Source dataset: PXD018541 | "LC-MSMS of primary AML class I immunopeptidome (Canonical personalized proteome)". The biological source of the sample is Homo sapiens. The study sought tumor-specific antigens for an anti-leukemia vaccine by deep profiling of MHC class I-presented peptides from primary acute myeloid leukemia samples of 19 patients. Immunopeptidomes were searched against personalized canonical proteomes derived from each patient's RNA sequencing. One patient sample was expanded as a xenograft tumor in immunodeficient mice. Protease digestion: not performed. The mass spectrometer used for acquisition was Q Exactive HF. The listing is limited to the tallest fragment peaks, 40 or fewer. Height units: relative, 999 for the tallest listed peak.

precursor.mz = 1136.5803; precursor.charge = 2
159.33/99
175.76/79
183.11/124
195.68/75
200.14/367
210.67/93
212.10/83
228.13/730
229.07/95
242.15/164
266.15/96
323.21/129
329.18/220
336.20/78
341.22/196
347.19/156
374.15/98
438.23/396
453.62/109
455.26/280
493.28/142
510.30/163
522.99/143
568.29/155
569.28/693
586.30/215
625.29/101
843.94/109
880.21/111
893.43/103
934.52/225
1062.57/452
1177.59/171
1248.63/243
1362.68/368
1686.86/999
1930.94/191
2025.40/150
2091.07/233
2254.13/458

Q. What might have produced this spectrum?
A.
1) QVLNMPNLNADQRNGFIQSL (prob. 98%)

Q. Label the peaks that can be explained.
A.
a2	200.14
internal PN	212.10
b2	228.13
internal IQ	242.15
b3-18	323.21
y3-18	329.18
b3	341.22
y3	347.19
b4-17	438.23
b4	455.26
b5-18	568.29
b5-17	569.28
b5	586.30
internal PNLNAD	625.29
y15^2+	843.94
y8	934.52
y9	1062.57
y10	1177.59
y11	1248.63
y12	1362.68
y15	1686.86

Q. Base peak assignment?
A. m/z: 1686.86 | Ion: y15 | Description: the last 15 residues (PNLNADQRNGFIQSL), charge 1+